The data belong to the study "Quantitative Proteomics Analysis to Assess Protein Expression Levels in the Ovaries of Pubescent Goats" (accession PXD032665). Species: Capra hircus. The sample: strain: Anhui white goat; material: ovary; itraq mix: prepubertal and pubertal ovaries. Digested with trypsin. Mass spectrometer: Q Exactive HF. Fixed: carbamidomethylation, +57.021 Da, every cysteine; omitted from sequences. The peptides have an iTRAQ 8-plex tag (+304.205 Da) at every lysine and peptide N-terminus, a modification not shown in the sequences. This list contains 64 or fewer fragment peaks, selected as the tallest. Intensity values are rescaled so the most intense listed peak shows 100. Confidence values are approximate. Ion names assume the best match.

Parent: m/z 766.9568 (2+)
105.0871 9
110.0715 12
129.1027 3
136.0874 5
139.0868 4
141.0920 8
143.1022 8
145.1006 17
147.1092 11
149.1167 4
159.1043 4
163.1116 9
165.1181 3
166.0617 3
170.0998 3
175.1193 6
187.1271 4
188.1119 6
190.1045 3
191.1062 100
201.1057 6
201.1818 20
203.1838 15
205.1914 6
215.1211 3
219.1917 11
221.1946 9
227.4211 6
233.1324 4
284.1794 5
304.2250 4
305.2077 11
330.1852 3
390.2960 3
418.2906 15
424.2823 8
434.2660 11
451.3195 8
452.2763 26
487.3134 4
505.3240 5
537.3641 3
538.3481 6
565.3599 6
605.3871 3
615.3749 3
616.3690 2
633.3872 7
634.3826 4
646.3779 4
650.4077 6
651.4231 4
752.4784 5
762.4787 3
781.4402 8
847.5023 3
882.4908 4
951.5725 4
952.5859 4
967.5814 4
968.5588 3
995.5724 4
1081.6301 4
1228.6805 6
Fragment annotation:
  424.2823 a1
  434.2660 y5^2
  451.3195 y1
  452.2763 b1
  537.3641 a2
  538.3481 y2
  565.3599 b2
  651.4231 y3
  752.4784 y4
  781.4402 b4
  882.4908 b5
  967.5814 a6
  968.5588 y6
  995.5724 b6
  1081.6301 y7
Candidate: FITDTLSK - confident
Mods: only the fixed ones
Error: -5.3 ppm
Cleavages seen: 7 of 7
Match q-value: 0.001